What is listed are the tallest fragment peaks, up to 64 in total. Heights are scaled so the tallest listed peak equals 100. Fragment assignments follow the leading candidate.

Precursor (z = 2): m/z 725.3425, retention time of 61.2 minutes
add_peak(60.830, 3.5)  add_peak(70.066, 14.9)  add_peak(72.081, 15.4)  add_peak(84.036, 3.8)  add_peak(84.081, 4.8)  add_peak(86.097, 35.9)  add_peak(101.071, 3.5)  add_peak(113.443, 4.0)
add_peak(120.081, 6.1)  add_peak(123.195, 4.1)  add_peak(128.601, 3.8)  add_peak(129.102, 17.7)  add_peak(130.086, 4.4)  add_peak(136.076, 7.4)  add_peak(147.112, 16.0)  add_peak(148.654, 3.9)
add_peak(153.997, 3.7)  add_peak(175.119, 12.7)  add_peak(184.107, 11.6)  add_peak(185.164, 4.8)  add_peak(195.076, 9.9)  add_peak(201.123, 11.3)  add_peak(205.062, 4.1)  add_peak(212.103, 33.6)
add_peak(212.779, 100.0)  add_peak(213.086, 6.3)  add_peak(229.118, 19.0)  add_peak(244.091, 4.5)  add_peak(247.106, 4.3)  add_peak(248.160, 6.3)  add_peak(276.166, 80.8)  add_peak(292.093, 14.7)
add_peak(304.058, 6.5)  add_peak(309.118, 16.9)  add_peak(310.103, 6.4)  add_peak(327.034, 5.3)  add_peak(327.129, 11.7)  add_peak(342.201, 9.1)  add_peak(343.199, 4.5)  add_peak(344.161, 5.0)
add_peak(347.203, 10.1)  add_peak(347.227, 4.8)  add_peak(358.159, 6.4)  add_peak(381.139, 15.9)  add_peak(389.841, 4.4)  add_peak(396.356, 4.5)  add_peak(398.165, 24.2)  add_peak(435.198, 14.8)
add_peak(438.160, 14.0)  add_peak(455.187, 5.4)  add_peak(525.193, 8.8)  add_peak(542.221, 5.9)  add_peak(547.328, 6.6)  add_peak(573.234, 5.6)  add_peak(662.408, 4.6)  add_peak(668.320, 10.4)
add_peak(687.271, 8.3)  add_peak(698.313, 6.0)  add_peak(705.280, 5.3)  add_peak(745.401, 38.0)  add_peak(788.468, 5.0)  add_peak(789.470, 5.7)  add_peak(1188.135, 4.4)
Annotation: 175.119 is y1, 347.203 is y3, 745.401 is y7, 668.320 is y13²⁺, 212.103 is b2, 327.129 is b3, 398.165 is b4, 455.187 is b5, 542.221 is b6, 705.280 is b7, 195.076 is b2-NH3, 309.118 is b3-H2O, 310.103 is b3-NH3, 381.139 is b4-NH3, 438.160 is b5-NH3, 525.193 is b6-NH3, 687.271 is b7-H2O, 184.107 is a2, 213.086 is internal PD, 244.091 is internal DAG, 70.066 is imm P, 86.097 is imm L/I, 136.076 is imm Y
Rank 1: NPDAGSYPGMITAR
How sure: very high
Molecular formula: C61H96N18O21S
Precursor error: -0.9 ppm
Bond coverage: 9 of 13
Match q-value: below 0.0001
Organism: Cryptococcus neoformans
Observed mass: 1448.670 Da

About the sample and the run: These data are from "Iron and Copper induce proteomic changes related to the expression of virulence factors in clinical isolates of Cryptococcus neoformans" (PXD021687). Species sampled: Cryptococcus neoformans VNI. Experimental condition: strain: clinical isolate 2807 (VNI); material: cytoplasmic protein extract of yeast cells; medium: minimal medium. Digestion: trypsin. Instrument for these spectra: Q Exactive HF.